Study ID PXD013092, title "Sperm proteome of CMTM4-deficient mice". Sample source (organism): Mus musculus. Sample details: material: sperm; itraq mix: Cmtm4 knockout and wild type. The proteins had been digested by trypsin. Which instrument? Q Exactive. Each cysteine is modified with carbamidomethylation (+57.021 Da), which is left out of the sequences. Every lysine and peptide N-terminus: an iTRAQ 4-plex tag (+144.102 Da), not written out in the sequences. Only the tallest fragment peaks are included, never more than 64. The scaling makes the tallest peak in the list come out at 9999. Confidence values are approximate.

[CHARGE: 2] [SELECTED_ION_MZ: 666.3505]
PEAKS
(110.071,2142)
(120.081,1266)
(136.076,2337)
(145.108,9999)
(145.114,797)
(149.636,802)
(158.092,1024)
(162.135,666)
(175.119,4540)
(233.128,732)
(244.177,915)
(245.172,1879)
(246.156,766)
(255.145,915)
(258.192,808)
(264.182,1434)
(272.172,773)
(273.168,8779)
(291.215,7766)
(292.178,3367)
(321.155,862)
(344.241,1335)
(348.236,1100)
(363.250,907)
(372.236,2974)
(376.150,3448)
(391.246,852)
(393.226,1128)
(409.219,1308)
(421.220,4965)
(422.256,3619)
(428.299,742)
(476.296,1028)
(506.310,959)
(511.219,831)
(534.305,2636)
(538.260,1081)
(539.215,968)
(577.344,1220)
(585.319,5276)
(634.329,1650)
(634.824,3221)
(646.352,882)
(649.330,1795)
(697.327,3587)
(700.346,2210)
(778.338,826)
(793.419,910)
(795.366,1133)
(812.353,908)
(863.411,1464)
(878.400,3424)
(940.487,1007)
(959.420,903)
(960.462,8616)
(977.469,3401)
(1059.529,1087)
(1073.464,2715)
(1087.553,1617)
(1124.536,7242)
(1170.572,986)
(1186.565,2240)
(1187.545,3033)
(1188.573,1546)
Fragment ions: {"136.076": "Y immonium", "145.108": "tag ion", "245.172": "a1", "273.168": "b1", "291.215": "y1", "344.241": "a2", "372.236": "b2", "376.150": "internal-PYD", "422.256": "y2", "539.215": "internal-PYDY", "585.319": "y3", "700.346": "y4", "863.411": "y5", "960.462": "y6", "1059.529": "y7"}
Leading candidate: QVPYDYMK, 0.99
Molecular formula: C56[13C]6H94N12[15N]2O16S
Calculated mass: 1330.6835 Da
Precursor mass error: +2.2 ppm
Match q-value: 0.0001
From protein: Beta-1,3-galactosyl-O-glycosyl-glycoprotein beta-1,6-N-acetylglucosaminyltransferase 4 (Gcnt4, E9Q649)
Residues: 274-281
Order not shown by the fragments: none